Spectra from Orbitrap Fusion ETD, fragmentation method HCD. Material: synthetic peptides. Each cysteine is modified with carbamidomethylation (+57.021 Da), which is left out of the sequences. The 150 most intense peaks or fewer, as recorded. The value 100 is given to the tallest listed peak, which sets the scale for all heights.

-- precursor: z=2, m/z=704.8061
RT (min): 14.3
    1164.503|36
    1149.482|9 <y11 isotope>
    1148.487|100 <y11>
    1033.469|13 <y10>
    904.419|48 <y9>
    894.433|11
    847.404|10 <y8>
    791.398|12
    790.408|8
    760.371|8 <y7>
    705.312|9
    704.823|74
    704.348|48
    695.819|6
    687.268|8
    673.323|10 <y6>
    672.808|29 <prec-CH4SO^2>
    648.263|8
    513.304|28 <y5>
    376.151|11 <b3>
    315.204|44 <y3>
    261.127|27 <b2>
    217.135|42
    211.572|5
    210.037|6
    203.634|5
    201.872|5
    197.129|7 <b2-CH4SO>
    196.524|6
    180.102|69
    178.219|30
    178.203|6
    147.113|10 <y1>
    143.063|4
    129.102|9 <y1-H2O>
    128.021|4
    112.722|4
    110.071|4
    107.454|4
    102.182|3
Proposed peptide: M[Oxidation]LDEGSSCPTPAK - 99%
Modifications: oxidation on M1
Elemental formula: C56H93N15O23S2
Matched intensity: 46%
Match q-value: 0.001
Observed mass: 1407.598 Da
Cleavage: one end was not made by the enzyme
Order not fixed by the main ion series: M1-L2, P9-T10, P11-A12